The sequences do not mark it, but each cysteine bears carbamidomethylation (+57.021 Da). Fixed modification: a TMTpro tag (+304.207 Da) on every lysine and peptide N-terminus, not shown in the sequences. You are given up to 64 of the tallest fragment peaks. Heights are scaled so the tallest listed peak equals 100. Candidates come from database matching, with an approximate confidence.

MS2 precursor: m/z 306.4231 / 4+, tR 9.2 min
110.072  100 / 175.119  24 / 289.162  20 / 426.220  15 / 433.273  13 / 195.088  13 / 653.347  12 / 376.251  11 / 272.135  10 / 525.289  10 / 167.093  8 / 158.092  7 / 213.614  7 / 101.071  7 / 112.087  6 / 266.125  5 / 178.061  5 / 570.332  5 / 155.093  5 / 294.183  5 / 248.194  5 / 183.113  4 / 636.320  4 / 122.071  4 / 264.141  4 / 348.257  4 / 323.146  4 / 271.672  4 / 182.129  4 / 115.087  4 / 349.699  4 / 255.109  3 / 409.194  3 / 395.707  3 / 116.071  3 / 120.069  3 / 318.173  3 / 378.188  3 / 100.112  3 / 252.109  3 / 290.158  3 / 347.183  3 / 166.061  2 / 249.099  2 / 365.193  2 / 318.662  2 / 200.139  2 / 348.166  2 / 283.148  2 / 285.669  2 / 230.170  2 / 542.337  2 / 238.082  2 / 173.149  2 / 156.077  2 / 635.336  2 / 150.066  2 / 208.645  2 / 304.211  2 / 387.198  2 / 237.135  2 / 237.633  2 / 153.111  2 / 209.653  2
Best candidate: AGHQVHNR
Certainty: 99%
Alternative assignments: none found
Modifications: only the fixed ones
Theoretical neutral mass: 1221.6651 Da
Precursor mass error: -1.5 ppm
Share of listed intensity explained: 78%
Cleavages seen: 7 of 7
Neutral mass: 1221.663 Da
Assignments: imm H = 110.07, y1 = 175.12, y2 = 289.16, y3 = 426.22, b2 = 433.27, int. GH = 195.09, y5 = 653.35, b1 = 376.25, y2-NH3 = 272.14, y4 = 525.29, int. GH-CO = 167.09, y1-NH3 = 158.09, y3++ = 213.61, imm Q = 101.07, imm R-NH3 = 112.09, int. HQ = 266.13, b3 = 570.33, y5-NH3 = 636.32, y6+++ = 264.14, a1 = 348.26, int. GHQ = 323.15, b4++ = 349.70, y3-NH3 = 409.19, y6++ = 395.71, int. HN = 252.11, int. HQV = 365.19, y5-NH3++ = 318.66, y7+++ = 283.15, b3++ = 285.67, a3 = 542.34, y6-NH3++ = 387.20, int. VH = 237.14

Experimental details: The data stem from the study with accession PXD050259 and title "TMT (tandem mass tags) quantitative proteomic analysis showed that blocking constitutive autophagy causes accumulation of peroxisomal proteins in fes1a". The biological material was derived from Arabidopsis thaliana. Recorded for this sample: material: seedlings; medium: MS solid medium. Digestion: trypsin. For these measurements the instrument was Q Exactive HF and fragmentation was done by HCD.